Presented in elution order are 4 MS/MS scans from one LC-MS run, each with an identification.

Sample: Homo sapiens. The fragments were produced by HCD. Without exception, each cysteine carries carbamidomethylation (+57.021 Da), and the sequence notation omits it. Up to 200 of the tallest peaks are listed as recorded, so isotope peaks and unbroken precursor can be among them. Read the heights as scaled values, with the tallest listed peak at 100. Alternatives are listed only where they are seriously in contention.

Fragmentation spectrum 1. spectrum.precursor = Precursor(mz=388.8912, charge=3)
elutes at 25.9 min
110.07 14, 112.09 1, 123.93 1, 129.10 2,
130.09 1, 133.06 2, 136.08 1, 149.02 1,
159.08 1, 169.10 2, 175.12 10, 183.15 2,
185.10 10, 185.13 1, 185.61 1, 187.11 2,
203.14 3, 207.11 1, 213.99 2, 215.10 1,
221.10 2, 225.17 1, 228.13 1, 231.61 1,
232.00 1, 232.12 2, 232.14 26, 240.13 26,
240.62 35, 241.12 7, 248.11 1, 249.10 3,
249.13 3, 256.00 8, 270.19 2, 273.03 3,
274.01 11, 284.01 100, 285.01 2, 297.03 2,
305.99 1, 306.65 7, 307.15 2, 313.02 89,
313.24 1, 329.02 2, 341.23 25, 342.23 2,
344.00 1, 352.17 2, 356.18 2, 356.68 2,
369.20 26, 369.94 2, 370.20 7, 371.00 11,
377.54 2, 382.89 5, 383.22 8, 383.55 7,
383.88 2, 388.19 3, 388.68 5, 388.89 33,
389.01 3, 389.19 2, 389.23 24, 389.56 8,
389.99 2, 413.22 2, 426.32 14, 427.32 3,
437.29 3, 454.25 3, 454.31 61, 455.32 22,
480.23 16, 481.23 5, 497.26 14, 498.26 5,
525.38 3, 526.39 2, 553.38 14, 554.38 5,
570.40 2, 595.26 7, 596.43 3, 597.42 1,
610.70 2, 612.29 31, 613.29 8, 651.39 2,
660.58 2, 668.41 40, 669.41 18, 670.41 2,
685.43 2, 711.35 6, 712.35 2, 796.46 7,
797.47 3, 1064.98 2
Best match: RIALVDQHGR 0.99
Explained intensity: 63% | Source protein: Malonate--CoA ligase ACSF3, mitochondrial (ACSF3, Q4G176)
Interpreted peaks:
y(1)+: 175.12
y(2)+: 232.14
y(3)+: 369.20
y(3)++: 185.10
y(4)+: 497.26
y(4)++: 249.13
y(5)+: 612.29
y(5)++: 306.65
y(6)+: 711.35
y(6)++: 356.18
b(2)+: 270.19
b(3)+: 341.23
b(4)+: 454.31
b(5)+: 553.38
b(6)+: 668.41
b(7)+: 796.46
y(3)-NH3+: 352.17
y(4)-NH3+: 480.23
y(4)-NH3++: 240.62
y(5)-NH3+: 595.26
b(4)-NH3+: 437.29
b(6)-NH3+: 651.39
a(3)+: 313.24
a(4)+: 426.32
a(5)+: 525.38
precursor-H2O+++: 382.89
precursor-NH3+++: 383.22
precursor+++: 388.89
int(IA): 185.13
int(VD-CO): 187.11
int(VD): 215.10
Imm-H: 110.07
Imm-R-NH3: 112.09
y(3)++ isotope: 185.61
y(4)-NH3++ isotope: 241.12
y(5)++ isotope: 307.15
b(3)+ isotope: 342.23
y(3)+ isotope: 370.20
precursor-NH3+++ isotope: 383.55
precursor-NH3+++ 2nd isotope: 383.88
precursor+++ isotope: 389.23
precursor+++ 2nd isotope: 389.56
a(4)+ isotope: 427.32
b(4)+ isotope: 455.32
y(4)-NH3+ isotope: 481.23
y(4)+ isotope: 498.26
a(5)+ isotope: 526.39
b(5)+ isotope: 554.38
y(5)+ isotope: 613.29
b(6)+ isotope: 669.41
b(6)+ 2nd isotope: 670.41
y(6)+ isotope: 712.35
b(7)+ isotope: 797.47

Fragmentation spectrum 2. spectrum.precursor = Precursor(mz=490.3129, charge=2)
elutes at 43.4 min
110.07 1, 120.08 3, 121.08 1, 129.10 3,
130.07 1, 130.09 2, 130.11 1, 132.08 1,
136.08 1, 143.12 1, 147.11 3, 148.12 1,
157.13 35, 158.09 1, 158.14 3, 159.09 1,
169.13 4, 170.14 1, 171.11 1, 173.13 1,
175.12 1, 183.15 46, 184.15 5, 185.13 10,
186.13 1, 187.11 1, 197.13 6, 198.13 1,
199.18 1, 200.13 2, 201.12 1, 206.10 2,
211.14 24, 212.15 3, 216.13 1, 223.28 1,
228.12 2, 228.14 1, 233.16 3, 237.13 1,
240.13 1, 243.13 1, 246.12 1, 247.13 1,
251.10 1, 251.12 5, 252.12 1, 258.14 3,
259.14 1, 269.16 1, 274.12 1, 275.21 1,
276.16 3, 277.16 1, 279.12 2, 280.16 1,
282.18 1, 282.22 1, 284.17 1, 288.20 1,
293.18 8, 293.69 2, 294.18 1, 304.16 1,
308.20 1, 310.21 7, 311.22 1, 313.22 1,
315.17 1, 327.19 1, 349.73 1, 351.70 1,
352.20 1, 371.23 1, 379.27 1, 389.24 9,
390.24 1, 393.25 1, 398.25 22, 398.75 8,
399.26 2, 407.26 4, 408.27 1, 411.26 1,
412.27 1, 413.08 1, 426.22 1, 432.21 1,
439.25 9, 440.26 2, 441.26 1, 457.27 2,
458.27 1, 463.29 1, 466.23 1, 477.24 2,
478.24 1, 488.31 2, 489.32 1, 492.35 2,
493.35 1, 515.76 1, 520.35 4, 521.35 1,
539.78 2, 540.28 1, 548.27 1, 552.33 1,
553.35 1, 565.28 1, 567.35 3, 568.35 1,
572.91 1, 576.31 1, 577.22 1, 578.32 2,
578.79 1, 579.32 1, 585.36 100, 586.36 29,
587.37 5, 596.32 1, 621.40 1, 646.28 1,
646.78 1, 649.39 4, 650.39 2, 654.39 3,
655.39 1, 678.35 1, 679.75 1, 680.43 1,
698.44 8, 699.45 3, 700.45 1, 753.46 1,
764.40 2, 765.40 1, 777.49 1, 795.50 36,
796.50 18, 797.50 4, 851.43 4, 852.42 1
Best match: ALPLPVLEK 0.99
Explained intensity: 87% | Source protein: Malonate--CoA ligase ACSF3, mitochondrial (ACSF3, Q4G176)
Interpreted peaks:
y(1)+: 147.11
y(2)+: 276.16
y(3)+: 389.24
y(4)+: 488.31
y(5)+: 585.36
y(5)++: 293.18
y(6)+: 698.44
y(6)++: 349.73
y(7)+: 795.50
y(7)++: 398.25
b(2)+: 185.13
b(3)+: 282.18
y(1)-H2O+: 129.10
y(1)-NH3+: 130.09
y(2)-H2O+: 258.14
y(3)-H2O+: 371.23
y(5)-H2O+: 567.35
y(6)-H2O+: 680.43
a(2)+: 157.13
int(PV-CO): 169.13
int(LP-CO): 183.15
int(PV): 197.13
int(LP): 211.14
int(LE): 243.13
int(PLP): 308.20
int(LPV): 310.21
int(PLPV): 407.26
int(PVLE): 439.25
int(PLPVL): 520.35
int(PLPVLE): 649.39
y(1)-H2O+ isotope: 130.11
y(1)+ isotope: 148.12
a(2)+ isotope: 158.14
int(PV-CO) isotope: 170.14
int(LP-CO) isotope: 184.15
b(2)+ isotope: 186.13
int(PV) isotope: 198.13
int(LP) isotope: 212.15
y(2)+ isotope: 277.16
y(5)++ isotope: 293.69
int(LPV) isotope: 311.22
y(3)+ isotope: 390.24
y(7)++ isotope: 398.75
y(7)++ 2nd isotope: 399.26
int(PLPV) isotope: 408.27
int(PVLE) isotope: 440.26
int(PVLE) 2nd isotope: 441.26
int(PLPVL) isotope: 521.35
y(5)-H2O+ isotope: 568.35
y(5)+ isotope: 586.36
y(5)+ 2nd isotope: 587.37
int(PLPVLE) isotope: 650.39
y(6)+ isotope: 699.45
y(6)+ 2nd isotope: 700.45
y(7)+ isotope: 796.50
y(7)+ 2nd isotope: 797.50

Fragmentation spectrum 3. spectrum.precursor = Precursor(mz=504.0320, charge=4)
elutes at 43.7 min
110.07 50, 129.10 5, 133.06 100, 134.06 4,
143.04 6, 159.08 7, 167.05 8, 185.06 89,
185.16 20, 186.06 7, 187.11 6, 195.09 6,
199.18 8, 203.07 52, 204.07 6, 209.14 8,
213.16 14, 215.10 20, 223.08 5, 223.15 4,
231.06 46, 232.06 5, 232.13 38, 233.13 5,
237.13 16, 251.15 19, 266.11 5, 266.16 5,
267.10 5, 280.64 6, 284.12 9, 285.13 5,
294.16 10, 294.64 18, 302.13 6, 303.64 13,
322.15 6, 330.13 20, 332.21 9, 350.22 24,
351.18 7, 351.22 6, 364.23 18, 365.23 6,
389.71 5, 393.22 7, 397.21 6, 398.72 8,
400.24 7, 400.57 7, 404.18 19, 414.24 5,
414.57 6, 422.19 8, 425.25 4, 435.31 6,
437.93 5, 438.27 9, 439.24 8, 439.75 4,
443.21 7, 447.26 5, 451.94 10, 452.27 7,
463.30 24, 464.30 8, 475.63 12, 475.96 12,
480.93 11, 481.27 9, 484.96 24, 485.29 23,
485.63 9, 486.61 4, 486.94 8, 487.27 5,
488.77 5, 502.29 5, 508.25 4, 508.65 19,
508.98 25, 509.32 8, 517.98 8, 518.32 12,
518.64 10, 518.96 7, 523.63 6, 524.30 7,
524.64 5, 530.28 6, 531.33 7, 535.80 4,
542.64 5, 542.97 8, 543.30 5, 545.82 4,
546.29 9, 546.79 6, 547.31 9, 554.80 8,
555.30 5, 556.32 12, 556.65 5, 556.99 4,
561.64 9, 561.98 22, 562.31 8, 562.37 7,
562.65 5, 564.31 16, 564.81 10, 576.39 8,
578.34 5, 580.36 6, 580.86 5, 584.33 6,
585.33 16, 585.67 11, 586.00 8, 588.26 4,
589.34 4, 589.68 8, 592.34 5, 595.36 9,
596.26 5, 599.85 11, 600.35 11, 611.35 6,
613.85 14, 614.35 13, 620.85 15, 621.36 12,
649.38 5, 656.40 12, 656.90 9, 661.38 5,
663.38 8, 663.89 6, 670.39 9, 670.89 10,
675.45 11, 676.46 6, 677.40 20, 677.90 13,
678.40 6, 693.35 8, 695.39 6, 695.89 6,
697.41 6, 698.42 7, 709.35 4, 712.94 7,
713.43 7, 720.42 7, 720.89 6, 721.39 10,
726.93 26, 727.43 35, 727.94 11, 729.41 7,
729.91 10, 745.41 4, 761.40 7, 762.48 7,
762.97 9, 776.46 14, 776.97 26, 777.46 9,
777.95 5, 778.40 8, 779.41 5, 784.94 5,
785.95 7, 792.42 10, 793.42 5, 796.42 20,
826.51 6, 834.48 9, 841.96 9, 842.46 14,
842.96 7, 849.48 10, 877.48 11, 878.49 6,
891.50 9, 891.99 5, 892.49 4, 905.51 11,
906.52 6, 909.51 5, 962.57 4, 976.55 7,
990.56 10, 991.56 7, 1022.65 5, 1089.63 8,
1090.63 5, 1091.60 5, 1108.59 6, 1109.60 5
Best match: DDVILHVLPLHHVHGVVN 0.99
Explained intensity: 34% | Source protein: Malonate--CoA ligase ACSF3, mitochondrial (ACSF3, Q4G176)
Interpreted peaks:
y(1)+: 133.06
y(2)+: 232.13
y(7)+: 761.40
y(10)+: 1108.59
y(10)++: 554.80
y(11)++: 611.35
y(13)++: 729.41
y(13)+++: 486.61
y(14)++: 785.95
y(14)+++: 524.30
b(2)+: 231.06
b(3)+: 330.13
b(4)+: 443.21
b(6)+: 693.35
b(7)+: 792.42
b(8)+: 905.51
b(12)++: 695.39
b(14)+++: 542.64
b(15)++: 841.96
b(15)+++: 561.64
b(16)++: 891.50
y(2)-NH3+: 215.10
y(5)-NH3+: 508.25
y(10)-NH3++: 546.29
y(13)-NH3++: 720.89
a(2)+: 203.07
a(3)+: 302.13
int(VHG): 294.16
int(LHV): 350.22
int(ILH): 364.23
int(VHGV): 393.22
int(VILH): 463.30
int(PLHHV): 584.33
int(PLHHVH): 721.39
Imm-H: 110.07
y(1)+ isotope: 134.06
a(2)+ isotope: 204.07
b(2)+ isotope: 232.06
y(2)+ isotope: 233.13
int(LHV) isotope: 351.22
int(ILH) isotope: 365.23
int(VILH) isotope: 464.30
y(14)+++ isotope: 524.64
b(14)+++ isotope: 542.97
b(14)+++ 2nd isotope: 543.30
y(10)-NH3++ isotope: 546.79
y(10)++ isotope: 555.30
b(12)++ isotope: 695.89
y(13)++ isotope: 729.91
b(7)+ isotope: 793.42
b(15)++ isotope: 842.46
b(15)++ 2nd isotope: 842.96
b(16)++ isotope: 891.99
b(16)++ 2nd isotope: 892.49
b(8)+ isotope: 906.52
y(10)+ isotope: 1109.60

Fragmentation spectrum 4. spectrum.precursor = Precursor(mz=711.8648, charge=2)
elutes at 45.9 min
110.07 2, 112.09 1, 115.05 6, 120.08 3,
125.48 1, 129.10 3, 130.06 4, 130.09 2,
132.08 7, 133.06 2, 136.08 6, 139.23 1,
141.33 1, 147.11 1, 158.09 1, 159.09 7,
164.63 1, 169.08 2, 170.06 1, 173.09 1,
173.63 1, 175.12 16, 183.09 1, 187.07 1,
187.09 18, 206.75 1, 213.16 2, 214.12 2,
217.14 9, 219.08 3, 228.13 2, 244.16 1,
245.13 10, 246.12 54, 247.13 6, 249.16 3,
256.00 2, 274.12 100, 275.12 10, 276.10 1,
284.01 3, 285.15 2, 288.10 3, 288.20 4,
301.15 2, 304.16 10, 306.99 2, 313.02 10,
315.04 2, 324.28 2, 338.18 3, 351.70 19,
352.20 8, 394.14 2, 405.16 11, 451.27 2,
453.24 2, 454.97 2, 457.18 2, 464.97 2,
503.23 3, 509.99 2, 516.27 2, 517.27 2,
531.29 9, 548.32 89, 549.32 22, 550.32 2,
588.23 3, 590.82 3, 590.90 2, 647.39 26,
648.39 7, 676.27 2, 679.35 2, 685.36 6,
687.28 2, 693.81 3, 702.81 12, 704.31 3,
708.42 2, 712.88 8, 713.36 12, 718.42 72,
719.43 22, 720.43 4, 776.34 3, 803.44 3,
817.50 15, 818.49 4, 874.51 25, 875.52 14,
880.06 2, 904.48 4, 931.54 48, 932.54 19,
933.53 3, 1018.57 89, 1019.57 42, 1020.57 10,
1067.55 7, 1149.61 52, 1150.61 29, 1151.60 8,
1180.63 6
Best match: SWMSGGVAVPLYR 0.99
Explained intensity: 76% | Source protein: Malonate--CoA ligase ACSF3, mitochondrial (ACSF3, Q4G176)
Interpreted peaks:
y(1)+: 175.12
y(2)+: 338.18
y(3)+: 451.27
y(4)+: 548.32
y(5)+: 647.39
y(6)+: 718.42
y(7)+: 817.50
y(8)+: 874.51
y(9)+: 931.54
y(10)+: 1018.57
y(11)+: 1149.61
b(2)+: 274.12
b(3)+: 405.16
b(8)+: 776.34
y(1)-NH3+: 158.09
y(4)-NH3+: 531.29
b(6)-H2O+: 588.23
a(2)+: 246.12
int(GG): 115.05
int(GGV): 214.12
int(MS): 219.08
int(GVA): 228.13
int(GGVA): 285.15
int(SGGV): 301.15
Imm-R-NH3: 112.09
Imm-Y: 136.08
Imm-W: 159.09
a(2)+ isotope: 247.13
b(2)+ isotope: 275.12
y(4)+ isotope: 549.32
y(4)+ 2nd isotope: 550.32
y(5)+ isotope: 648.39
y(6)+ isotope: 719.43
y(6)+ 2nd isotope: 720.43
y(8)+ isotope: 875.52
y(9)+ isotope: 932.54
y(10)+ isotope: 1019.57
y(10)+ 2nd isotope: 1020.57
y(11)+ isotope: 1150.61